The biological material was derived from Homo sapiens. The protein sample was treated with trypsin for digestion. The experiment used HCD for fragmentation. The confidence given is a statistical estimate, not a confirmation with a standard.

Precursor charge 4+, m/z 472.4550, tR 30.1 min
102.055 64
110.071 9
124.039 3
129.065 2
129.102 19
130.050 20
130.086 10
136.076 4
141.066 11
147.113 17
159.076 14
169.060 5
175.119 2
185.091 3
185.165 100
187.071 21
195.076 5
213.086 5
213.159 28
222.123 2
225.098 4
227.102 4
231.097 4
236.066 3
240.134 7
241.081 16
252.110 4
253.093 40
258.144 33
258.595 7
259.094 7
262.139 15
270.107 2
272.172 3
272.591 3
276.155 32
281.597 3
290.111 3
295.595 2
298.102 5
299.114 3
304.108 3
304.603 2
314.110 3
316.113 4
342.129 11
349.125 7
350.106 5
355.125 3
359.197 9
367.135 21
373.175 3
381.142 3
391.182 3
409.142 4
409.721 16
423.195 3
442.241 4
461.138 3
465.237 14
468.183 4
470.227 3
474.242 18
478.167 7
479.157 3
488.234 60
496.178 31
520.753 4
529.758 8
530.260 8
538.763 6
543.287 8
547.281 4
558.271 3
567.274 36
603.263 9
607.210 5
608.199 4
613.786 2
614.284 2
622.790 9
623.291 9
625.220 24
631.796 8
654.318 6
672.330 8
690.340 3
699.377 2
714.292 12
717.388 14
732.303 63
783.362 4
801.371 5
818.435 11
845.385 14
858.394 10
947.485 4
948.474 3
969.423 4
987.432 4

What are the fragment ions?
y1: 147.113
y2: 276.155
y3: 391.182
y4: 547.281
y6: 717.388
y6^2: 359.197
y7: 818.435
y7^2: 409.721
y8: 947.485
y8^2: 474.242
y9^2: 538.763
y10^2: 567.274
y11^2: 631.796
b2: 253.093
b3: 367.135
b4: 496.178
b5: 625.220
y1-18: 129.102
y1-17: 130.086
y2-18: 258.144
y3-18: 373.175
y4-17: 530.260
y6-18: 699.377
y8-18^2: 465.237
y9-18^2: 529.758
y10-18^2: 558.271
y11-18^2: 622.790
b3-18: 349.125
b3-17: 350.106
b4-18: 478.167
b5-18: 607.210
b5-17: 608.199
b5-18^2: 304.108
b5-17^2: 304.603
a2: 225.098
a4: 468.183
int. TG-18: 141.066
int. TG: 159.076
int. EG-18: 169.060
int. EG: 187.071
int. ET-18: 213.086
int. ET: 231.097
int. EE-18: 241.081
int. HN: 252.110
int. EE: 259.094
int. EEG-18: 298.102
int. EEG: 316.113
int. GLRD: 442.241
immonium E: 102.055
immonium H: 110.071
y11-18^2 isotope: 623.291

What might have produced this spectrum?
#1 DHNEEEGEETGLRDEK, probability 99%

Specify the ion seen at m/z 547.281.
m/z 547.281: y4, the last 4 residues (RDEK), charge 1+.